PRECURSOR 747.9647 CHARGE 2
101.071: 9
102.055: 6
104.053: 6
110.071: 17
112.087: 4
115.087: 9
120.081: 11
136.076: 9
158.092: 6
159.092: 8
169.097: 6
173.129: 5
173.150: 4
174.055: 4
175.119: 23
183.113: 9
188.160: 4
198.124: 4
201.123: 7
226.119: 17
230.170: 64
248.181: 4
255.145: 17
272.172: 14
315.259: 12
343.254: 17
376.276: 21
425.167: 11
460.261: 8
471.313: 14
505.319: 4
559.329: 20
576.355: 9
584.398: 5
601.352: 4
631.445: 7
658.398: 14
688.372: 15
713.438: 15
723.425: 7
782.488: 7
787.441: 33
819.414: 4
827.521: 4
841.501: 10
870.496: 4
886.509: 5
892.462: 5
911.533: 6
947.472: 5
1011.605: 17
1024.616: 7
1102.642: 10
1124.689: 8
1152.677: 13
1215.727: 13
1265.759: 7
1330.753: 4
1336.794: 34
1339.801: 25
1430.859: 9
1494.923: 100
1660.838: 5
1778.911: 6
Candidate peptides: {"[TMT6plex]-LQLEQLGLVPR": "99%"}
Modified residues: a TMT 6/10/11-plex tag on the N-terminus; Molecular formula: C65[13C]4H120N17[15N]O18; Matched intensity: 47%; Backbone bonds with an ion: 9 of 10; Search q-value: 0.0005; Protein match: Protein FAM83A (FAM83A, Q86UY5); Taxon: Homo sapiens; Precursor neutral mass: 1493.915 Da
Interpreted peaks:
101.071: 9 <imm Q>
102.055: 6 <imm E>
104.053: 6 <?>
110.071: 17 <?>
112.087: 4 <imm R-NH3>
115.087: 9 <?>
120.081: 11 <?>
136.076: 9 <?>
158.092: 6 <y_1-NH3>
159.092: 8 <?>
169.097: 6 <?>
173.129: 5 <?>
173.150: 4 <?>
174.055: 4 <?>
175.119: 23 <y_1>
183.113: 9 <?>
188.160: 4 <?>
198.124: 4 <?>
201.123: 7 <?>
226.119: 17 <?>
230.170: 64 <tag ion>
248.181: 4 <?>
255.145: 17 <y_2-NH3>
272.172: 14 <y_2>
315.259: 12 <a_1>
343.254: 17 <b_1>
376.276: 21 <?>
425.167: 11 <?>
460.261: 8 <?>
471.313: 14 <b_2>
505.319: 4 <?>
559.329: 20 <?>
576.355: 9 <?>
584.398: 5 <b_3>
601.352: 4 <?>
631.445: 7 <?>
658.398: 14 <?>
688.372: 15 <?>
713.438: 15 <b_4>
723.425: 7 <?>
782.488: 7 <y_7>
787.441: 33 <?>
819.414: 4 <?>
827.521: 4 <?>
841.501: 10 <b_5>
870.496: 4 <?>
886.509: 5 <?>
892.462: 5 <?>
911.533: 6 <y_8>
947.472: 5 <?>
1011.605: 17 <b_7>
1024.616: 7 <y_9>
1102.642: 10 <?>
1124.689: 8 <b_8>
1152.677: 13 <y_10>
1215.727: 13 <?>
1265.759: 7 <?>
1330.753: 4 <?>
1336.794: 34 <?>
1339.801: 25 <?>
1430.859: 9 <?>
1494.923: 100 <p>
1660.838: 5 <?>
1778.911: 6 <?>

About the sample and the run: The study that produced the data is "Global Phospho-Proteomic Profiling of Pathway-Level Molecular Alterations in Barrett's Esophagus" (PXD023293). Source species: Homo sapiens. Sample conditions: material: esophageal biopsy; multiplexed: Barrett's esophagus, paired adjacent normal and non-Barrett's control biopsies. Protease: trypsin. The measurements were made on Q Exactive HF-X. These are deconvoluted peaks, so an ion of higher charge, the precursor included, can appear at its 1+ m/z.